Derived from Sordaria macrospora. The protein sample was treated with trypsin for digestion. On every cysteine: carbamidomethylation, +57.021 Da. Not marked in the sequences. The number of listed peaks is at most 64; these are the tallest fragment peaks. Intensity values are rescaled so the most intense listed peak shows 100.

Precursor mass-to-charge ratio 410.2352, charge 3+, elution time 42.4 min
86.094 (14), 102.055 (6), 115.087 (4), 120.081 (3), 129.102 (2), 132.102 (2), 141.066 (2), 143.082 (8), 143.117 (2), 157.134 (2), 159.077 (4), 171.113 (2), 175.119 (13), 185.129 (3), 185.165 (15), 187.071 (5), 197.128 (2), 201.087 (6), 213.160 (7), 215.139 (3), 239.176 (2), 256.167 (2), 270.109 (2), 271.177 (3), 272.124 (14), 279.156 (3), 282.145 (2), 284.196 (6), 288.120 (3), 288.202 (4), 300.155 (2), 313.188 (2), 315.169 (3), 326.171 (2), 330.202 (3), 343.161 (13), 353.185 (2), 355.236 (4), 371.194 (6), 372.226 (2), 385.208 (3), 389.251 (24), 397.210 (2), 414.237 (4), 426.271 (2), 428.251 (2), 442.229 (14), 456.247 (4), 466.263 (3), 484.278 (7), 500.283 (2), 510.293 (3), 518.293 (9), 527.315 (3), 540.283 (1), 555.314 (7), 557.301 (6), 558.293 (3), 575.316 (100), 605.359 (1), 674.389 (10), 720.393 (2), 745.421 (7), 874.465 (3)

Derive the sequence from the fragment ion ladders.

With m/z 410.2352 and charge 3+, the precursor has a neutral mass of 1227.684 Da.

We read the y series from the C-terminus, starting from water plus a proton (19.018):
y1 175.119: +156.101 = R
y2 288.202: +113.083 = L/I
y3 389.251: +101.049 = T
y4 518.293: +129.042 = E
y5 575.316: +57.023 = G
y6 674.389: +99.073 = V
y7 745.421: +71.032 = A
y8 874.465: +129.044 = E
Step from the final y ion to the whole peptide (MH+): 354.23 = a gap (residues unknown)

b ladder (N-terminus first), start = proton (1.007):
b2 213.160: +212.153 = a gap consistent with L/I + V
b3 284.196: +71.036 = A
b4 355.236: +71.040 = A
b5 484.278: +129.042 = E
b6 555.314: +71.036 = A

These singly charged ions give only part of the sequence: {212.153}AAEAVGETLR. Leu and Ile weigh the same, so both are written L.

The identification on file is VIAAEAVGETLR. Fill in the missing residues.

212.153 Da is VI, whose residues add up to 212.152.
Total: 1227.682 Da calculated, 1227.684 Da from the precursor.

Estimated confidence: 99%
Assignments: [(102.055, "Imm-E"), (115.087, "internal AA-CO"), (143.082, "internal AA"), (143.117, "internal AV-CO"), (157.134, "internal IA-CO"), (159.077, "internal GE-CO"), (171.113, "internal AV"), (175.119, "y1"), (185.129, "internal IA"), (185.165, "a2"), (187.071, "internal GE"), (197.128, "internal TL-H2O"), (201.087, "internal AE"), (213.160, "b2"), (215.139, "internal TL"), (256.167, "internal IAA"), (270.109, "internal GET-H2O"), (271.177, "y2-NH3"), (272.124, "internal AAE"), (279.156, "y5-H2O 2+"), (282.145, "internal EAV-H2O"), (284.196, "b3"), (288.120, "internal GET"), (288.202, "y2"), (300.155, "internal EAV"), (343.161, "internal AAEA"), (355.236, "b4"), (371.194, "internal AEAV"), (372.226, "y3-NH3"), (385.208, "internal IAAE"), (389.251, "y3"), (466.263, "b5-H2O"), (484.278, "b5"), (500.283, "y4-H2O"), (518.293, "y4"), (555.314, "b6"), (557.301, "y5-H2O"), (558.293, "y5-NH3"), (575.316, "y5"), (674.389, "y6"), (745.421, "y7"), (874.465, "y8")]